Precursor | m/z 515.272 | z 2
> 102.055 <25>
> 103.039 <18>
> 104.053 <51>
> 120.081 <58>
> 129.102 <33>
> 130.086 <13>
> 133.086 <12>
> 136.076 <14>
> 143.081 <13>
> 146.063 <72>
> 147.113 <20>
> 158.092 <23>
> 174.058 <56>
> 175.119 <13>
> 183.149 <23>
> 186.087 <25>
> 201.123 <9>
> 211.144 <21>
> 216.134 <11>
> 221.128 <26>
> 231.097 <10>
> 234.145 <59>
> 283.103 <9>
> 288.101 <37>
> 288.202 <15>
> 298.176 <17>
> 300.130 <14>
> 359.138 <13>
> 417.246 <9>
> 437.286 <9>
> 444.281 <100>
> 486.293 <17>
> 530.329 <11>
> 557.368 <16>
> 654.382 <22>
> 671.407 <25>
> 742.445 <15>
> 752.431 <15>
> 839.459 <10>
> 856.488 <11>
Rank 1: [+42.0106]-MNANLPISK
Chance of being right: 99%
Alternatives: none close
Modifications: acetylation on the N-terminus
Calculated mass: 1028.5325 Da
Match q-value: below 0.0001
Neutral mass: 1028.529 Da
Ions assigned:
147.113 → y1
234.145 → y2
444.281 → y4
557.368 → y5
671.407 → y6
742.445 → y7
856.488 → y8
174.058 → b1
288.101 → b2
359.138 → b3
129.102 → y1-H2O
130.086 → y1-NH3
216.134 → y2-H2O
654.382 → y6-NH3
839.459 → y8-NH3
146.063 → a1
158.092 → NA-CO internal
183.149 → LP-CO internal
186.087 → NA internal
201.123 → IS internal
211.144 → LP internal
298.176 → PIS internal
300.130 → NAN internal
104.053 → immonium M

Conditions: Species: Drosophila melanogaster. The proteins underwent trypsin digestion. Data were collected with HCD fragmentation on Q Exactive.